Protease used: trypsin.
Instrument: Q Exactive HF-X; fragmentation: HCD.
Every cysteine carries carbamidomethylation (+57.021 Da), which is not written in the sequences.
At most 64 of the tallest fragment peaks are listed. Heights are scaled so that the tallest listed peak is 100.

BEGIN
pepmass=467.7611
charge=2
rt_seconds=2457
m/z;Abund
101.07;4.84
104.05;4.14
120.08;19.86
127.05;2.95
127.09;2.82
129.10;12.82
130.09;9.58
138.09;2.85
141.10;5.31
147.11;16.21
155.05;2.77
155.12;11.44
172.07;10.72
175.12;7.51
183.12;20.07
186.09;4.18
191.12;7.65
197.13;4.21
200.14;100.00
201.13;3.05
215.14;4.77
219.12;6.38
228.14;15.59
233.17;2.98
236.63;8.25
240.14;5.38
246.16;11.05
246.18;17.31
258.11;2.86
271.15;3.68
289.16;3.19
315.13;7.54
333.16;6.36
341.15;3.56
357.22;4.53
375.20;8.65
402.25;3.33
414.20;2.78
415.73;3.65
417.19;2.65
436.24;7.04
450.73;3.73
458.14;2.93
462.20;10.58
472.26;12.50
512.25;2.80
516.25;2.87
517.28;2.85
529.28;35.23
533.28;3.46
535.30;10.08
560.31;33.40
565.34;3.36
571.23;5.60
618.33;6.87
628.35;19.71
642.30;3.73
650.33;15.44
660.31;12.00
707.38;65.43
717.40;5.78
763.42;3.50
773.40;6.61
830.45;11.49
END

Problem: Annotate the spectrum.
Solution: y1 147.11, y2 246.18, y5 560.31, y6 707.38, b2 228.14, y1-H2O 129.10, y1-NH3 130.09, a2 200.14, int. GQ 186.09, int. QE 258.11, int. GQE 315.13, int. FGQ 333.16, int. FGQE 462.20, immonium Q 101.07, immonium F 120.08

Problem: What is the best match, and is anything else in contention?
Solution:
1. NLFGQEVK | 98%
Probable co-eluting peptide: AFVTDIGGR (2+, m/z 468.26): y1 175.12, b2 219.12, y3 289.16, y4 402.25, y5 517.28, y6 618.33, y7 717.40